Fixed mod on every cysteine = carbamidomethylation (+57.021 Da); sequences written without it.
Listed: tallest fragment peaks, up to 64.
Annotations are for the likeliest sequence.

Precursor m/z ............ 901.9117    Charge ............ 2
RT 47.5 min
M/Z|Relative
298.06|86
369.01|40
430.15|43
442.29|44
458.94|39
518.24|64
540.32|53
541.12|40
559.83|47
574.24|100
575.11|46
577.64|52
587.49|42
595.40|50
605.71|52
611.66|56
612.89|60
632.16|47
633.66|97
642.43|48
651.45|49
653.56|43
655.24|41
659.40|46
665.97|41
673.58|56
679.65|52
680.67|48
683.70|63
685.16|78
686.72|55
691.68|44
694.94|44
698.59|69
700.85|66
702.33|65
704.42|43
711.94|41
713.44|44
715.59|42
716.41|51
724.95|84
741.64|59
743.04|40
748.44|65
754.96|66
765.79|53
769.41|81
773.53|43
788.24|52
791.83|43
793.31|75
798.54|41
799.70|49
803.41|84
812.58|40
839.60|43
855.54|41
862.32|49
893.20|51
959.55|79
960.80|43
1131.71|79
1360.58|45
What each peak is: b3-17 at 298.06, y5 at 574.24, y5 13C at 575.11, b7-17 at 655.24, y6 at 702.33, y7 at 803.41, p-18^2+ at 893.20, y9 at 959.55, y13 at 1360.58
Peptide candidates:
#1 QADAGDNGDGVTQNDVVK - 0.90
Chemical formula: C71H115N23O32; Mass error: +0.6 ppm; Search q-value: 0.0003; Protein: dolichyl-diphosphooligosaccharide--protein glycotransferase (LOC101256652, A0A3Q7J3H2); Protein positions: 447-464; Species: Solanum lycopersicum; Measured neutral mass: 1801.809 Da

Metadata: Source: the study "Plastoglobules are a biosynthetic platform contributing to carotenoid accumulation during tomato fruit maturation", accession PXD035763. Material from Solanum lycopersicum was analysed. Recorded for this sample: strain: Micro-Tom; material: fruit plastoglobules. Proteolysis: trypsin. Instrument used: Orbitrap Exploris 480. Fragments were measured at unit resolution, so match them within 0.5 m/z.